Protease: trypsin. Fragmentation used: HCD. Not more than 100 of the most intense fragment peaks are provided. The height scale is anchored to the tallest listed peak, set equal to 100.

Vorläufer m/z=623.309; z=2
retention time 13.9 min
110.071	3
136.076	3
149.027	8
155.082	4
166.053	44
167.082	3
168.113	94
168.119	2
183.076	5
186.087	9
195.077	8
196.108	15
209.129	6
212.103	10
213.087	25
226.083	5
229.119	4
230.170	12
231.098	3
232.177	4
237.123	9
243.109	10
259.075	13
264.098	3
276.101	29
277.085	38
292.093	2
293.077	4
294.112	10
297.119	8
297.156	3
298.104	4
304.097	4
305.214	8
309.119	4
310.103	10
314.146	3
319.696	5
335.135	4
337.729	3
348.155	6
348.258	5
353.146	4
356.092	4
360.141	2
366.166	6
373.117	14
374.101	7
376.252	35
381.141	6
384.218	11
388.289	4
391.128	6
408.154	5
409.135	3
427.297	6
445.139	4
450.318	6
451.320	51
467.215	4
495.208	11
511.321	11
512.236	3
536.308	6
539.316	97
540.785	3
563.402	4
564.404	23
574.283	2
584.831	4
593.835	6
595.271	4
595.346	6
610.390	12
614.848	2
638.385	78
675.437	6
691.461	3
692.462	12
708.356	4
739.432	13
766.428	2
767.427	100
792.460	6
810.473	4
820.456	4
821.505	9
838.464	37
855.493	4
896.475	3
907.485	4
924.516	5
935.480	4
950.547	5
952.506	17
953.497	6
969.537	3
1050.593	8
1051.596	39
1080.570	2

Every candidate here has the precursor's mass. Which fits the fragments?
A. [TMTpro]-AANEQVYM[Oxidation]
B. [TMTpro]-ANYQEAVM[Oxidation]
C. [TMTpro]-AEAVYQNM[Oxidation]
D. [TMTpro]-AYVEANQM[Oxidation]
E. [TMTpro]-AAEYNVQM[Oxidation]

Answer: D

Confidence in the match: 0.99
Fragment matches: imm. Y 136.076 | y_1 166.053 | int AN 186.087 | int VE 229.119 | int NQ 243.109 | y_2-H2O 276.101 | y_2-NH3 277.085 | y_2 294.112 | intact tag 305.214 | int ANQ 314.146 | a_1 348.258 | b_1 376.252 | y_3-NH3 391.128 | y_3 408.154 | a_2 511.321 | b_2 539.316 | a_3 610.390 | b_3 638.385 | a_4 739.432 | b_4 767.427 | a_5 810.473 | b_5-H2O 820.456 | b_5 838.464 | a_6 924.516 | b_6-NH3 935.480 | b_6 952.506 | b_7 1080.570